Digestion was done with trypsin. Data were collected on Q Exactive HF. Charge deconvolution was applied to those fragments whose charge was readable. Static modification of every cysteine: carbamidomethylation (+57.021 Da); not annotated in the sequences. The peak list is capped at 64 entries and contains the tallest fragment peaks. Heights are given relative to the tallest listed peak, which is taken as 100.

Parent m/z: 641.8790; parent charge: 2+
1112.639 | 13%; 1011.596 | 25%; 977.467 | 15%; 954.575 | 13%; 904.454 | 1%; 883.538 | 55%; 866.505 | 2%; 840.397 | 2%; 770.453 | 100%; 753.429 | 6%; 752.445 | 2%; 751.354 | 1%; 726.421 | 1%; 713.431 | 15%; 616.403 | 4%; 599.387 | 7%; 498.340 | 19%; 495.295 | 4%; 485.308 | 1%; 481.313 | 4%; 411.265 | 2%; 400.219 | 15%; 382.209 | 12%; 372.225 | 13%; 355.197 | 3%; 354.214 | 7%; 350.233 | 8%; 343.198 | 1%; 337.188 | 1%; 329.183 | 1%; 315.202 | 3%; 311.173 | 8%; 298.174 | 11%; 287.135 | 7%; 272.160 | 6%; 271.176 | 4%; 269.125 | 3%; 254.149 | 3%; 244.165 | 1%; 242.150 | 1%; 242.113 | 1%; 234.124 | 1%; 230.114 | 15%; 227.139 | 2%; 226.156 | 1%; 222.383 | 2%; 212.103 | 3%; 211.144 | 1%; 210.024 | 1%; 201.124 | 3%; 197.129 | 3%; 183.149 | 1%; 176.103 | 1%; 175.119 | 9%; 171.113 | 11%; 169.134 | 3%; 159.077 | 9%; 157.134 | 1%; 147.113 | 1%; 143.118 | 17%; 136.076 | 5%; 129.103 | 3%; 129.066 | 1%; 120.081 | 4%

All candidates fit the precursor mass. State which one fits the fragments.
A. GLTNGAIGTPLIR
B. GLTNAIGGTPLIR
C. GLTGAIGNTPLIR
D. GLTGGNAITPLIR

Answer: C (GLTGAIGNTPLIR). Matched b and y fragment ions: 7 for A, 8 for B, 13 for C and 9 for D.

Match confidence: very high, 99%
Interpreted peaks: int. GA 129.066 | a2 143.118 | int. TG 159.077 | b2 171.113 | y1 175.119 | int. PL-28 183.149 | int. PL 211.144 | int. TGA-18 212.103 | int. TGA 230.114 | int. GAI 242.150 | a3 244.165 | b3-18 254.149 | y2-17 271.176 | b3 272.160 | b4-18 311.173 | b4 329.183 | int. LTGA 343.198 | a5 372.225 | b5-18 382.209 | b5 400.219 | y4-17 481.313 | b6-18 495.295 | y4 498.340 | y5 599.387 | y6 713.431 | y7-18 752.445 | y7-17 753.429 | y7 770.453 | y8-17 866.505 | y8 883.538 | y9 954.575 | y10 1011.596 | y11 1112.639